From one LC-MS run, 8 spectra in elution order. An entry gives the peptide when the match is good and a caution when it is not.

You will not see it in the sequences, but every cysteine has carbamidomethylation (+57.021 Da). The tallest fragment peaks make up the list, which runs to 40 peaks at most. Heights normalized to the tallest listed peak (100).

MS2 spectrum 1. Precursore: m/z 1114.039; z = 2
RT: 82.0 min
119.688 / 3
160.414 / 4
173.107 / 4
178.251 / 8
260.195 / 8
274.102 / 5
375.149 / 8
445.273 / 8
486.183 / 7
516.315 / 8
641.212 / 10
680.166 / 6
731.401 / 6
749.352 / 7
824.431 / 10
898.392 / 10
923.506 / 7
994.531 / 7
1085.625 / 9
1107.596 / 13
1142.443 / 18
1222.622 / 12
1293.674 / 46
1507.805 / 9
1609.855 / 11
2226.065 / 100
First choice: no reliable match

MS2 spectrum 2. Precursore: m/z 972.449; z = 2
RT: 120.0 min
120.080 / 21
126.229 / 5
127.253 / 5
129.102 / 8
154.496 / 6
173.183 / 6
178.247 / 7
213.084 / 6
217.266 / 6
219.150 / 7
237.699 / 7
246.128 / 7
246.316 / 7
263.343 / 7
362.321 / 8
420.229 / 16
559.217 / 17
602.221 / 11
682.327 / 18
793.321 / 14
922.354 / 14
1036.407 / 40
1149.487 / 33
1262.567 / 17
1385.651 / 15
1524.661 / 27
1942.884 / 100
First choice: M[Oxidation]NTVD[Dehydrated]AYENLLFDCLK
Estimated probability: 20%
Other candidates: M[Oxidation]NT[Dehydrated]VDAYENLLFDCLK (15%)
The site of the modification is ambiguous.
Ion assignments (best match): b9 (1036.41); b10 (1149.49); b13 (1524.66); immonium F (120.08); y5 (682.33); b5 (559.22); b11 (1262.57); y3 (420.23); y11 (1385.65); b8 (922.35); b7 (793.32); y1-H2O (129.10)

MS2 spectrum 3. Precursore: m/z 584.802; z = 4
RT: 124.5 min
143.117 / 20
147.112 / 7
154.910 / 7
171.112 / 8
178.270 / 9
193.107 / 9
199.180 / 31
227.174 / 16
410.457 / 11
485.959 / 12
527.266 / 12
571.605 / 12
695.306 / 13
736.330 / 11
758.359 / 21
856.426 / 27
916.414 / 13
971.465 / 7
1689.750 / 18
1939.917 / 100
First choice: ILAVGGNPVGTLTECLEQSIVK with a calcium ion in place of two protons (+37.947 Da) (unlocalised)
Estimated probability: 40%
Ion assignments: y18 (1939.92); a2 (199.18); y15 2+ (856.43); y13 2+ (758.36); int. AV-CO (143.12); b2 (227.17); int. AV (171.11); y1 (147.11)

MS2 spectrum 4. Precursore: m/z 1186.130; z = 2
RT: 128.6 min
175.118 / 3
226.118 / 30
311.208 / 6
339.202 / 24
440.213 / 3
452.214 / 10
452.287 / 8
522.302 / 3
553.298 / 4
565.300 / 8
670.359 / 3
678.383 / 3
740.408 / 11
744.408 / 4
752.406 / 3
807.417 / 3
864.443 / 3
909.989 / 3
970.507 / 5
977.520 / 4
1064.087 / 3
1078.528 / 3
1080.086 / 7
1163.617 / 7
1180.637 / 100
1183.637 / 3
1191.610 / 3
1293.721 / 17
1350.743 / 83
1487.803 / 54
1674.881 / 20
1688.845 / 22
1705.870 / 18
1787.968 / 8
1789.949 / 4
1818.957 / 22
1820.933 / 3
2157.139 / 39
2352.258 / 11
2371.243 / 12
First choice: DVPQIIW[Dioxidation]HGLPLTEAFLFSR
Estimated probability: 90%
Ion assignments: y10 (1180.64); y12 (1350.74); y13 (1487.80); y18 (2157.14); int. PQ (226.12); int. PQI (339.20); y14-NH3 (1688.85); y15 (1818.96); y14 (1705.87); y11 (1293.72); prec (2371.24); y6 (740.41); int. PQII (452.29); y10-NH3 (1163.62); y8 (970.51); b5 (553.30); y13 2+ (744.41); int. PQIIW[Dioxidation] (670.36); b9 (1078.53); b4 (440.21); b14-H2O 2+ (807.42); b10 (1191.61); y4 (522.30); y1 (175.12); y15 2+ (909.99)

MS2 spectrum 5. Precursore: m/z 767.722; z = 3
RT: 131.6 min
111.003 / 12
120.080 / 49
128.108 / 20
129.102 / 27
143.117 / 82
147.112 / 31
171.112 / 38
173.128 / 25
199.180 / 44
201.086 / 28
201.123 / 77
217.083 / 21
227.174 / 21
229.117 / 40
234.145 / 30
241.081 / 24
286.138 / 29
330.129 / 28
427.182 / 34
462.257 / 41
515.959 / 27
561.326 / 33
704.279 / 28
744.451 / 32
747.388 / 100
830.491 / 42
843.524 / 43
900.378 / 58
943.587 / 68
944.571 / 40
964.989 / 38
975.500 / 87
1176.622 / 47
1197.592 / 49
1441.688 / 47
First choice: GLDSGTAFEILSIDIADVDISK with a sodium ion in place of a proton (+21.982 Da); the site is not settled
Estimated probability: 90%
Ion assignments: y7 (747.39); y9 (975.50); a2 (143.12); int. LS (201.12); b9 (900.38); immonium F (120.08); b14 (1441.69); int. IL-CO (199.18); y4 (462.26); int. LD (229.12); b2 (171.11); y18 2+ (964.99); y5 (561.33); y1 (147.11); y2 (234.15); b3 (286.14); int. DVD (330.13); y1-H2O (129.10); int. LS-CO (173.13); int. IL (227.17)

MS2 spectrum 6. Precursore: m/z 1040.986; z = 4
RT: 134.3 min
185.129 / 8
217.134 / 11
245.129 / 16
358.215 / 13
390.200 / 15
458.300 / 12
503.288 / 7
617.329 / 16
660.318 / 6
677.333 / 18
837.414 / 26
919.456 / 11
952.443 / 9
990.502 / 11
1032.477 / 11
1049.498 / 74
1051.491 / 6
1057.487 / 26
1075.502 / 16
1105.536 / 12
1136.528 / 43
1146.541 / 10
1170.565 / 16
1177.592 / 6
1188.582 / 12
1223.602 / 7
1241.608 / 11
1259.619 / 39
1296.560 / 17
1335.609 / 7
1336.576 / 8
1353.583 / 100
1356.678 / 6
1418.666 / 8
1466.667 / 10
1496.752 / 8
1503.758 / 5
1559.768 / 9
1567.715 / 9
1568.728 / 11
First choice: IALDGAN[Deamidated]GSTSSLAPFLFGDLEADTETIGCSPDGYNINEK
Estimated probability: 75%
Ion assignments: y12 (1353.58); y9 (1049.50); y10 (1136.53); b14 (1259.62); b12-H2O (1057.49); y7 (837.41); int. PFLFGD (677.33); y11 (1296.56); int. PF (245.13); b12 (1075.50); b13-H2O (1170.57); y5 (617.33); y3 (390.20); int. PFL (358.22); b13 (1188.58); b14-H2O (1241.61); y14 isotope (1568.73); y9-NH3 (1032.48); int. PF-CO (217.13); y13 (1466.67); y14 (1567.72); y8 (952.44); b2 (185.13); y4 (503.29); b15 (1356.68)

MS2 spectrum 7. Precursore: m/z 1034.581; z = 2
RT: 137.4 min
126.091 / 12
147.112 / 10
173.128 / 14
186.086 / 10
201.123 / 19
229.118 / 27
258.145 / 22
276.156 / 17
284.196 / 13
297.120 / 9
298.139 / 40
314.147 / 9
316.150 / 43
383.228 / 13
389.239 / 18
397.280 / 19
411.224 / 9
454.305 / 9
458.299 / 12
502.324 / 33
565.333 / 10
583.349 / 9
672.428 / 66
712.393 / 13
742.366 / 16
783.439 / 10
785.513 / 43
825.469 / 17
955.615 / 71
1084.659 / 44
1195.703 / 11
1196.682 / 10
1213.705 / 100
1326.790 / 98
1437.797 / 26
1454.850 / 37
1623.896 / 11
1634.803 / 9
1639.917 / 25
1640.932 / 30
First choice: LDSLGQQLEEGLLK[Acetyl]LIEK
Estimated probability: 90%
Ion assignments: y10 (1213.71); y11 (1326.79); y8 (955.62); y5 (672.43); y9 (1084.66); y6 (785.51); b3 (316.15); b3-H2O (298.14); y12 (1454.85); y4 (502.32); y14 isotope (1640.93); b2 (229.12); y12-NH3 (1437.80); y14 (1639.92); y2-H2O (258.15); int. LLK[Acetyl] (397.28); a2 (201.12); y3 (389.24); y2 (276.16); b7 (742.37); int. LK[Acetyl] (284.20); immonium K(ac)-NH3 (126.09); y10-H2O (1195.70); y13-NH3 2+ (783.44); int. GQ (186.09); y1 (147.11); y10-NH3 (1196.68); int. GLLK[Acetyl] (454.31); b4-H2O (411.22); int. GQQ (314.15)

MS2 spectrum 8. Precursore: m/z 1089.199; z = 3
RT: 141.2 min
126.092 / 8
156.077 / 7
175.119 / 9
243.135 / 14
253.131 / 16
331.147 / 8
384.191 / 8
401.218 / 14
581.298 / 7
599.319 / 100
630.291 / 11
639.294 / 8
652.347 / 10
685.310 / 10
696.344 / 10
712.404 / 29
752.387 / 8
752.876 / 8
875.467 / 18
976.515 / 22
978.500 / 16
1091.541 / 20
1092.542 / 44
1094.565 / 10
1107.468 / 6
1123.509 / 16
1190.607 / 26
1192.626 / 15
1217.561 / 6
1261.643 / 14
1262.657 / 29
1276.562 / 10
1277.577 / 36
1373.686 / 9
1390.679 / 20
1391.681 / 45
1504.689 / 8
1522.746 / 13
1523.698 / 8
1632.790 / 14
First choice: ALEGDAQYEEK[Acetyl]ILELMEAVDTYIPTPER
Estimated probability: 40%
Ion assignments: y5 (599.32); b22 2+ (1277.58); y6 (712.40); y10 (1190.61); y8 (976.52); y12 (1390.68); y9 (1091.54); y7 (875.47); int. LE (243.14); y11 (1261.64); y3 (401.22); b11 (1276.56); b7 (685.31); y1 (175.12); b24-H2O 2+ (1373.69); y3-NH3 (384.19); immonium K(ac)-NH3 (126.09); y13-NH3 (1504.69); y5-H2O (581.30)

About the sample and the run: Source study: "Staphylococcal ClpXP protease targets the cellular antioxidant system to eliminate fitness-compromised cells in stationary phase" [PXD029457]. Species: Staphylococcus aureus. The sample was digested using trypsin. Acquisition was done on Orbitrap Fusion Lumos.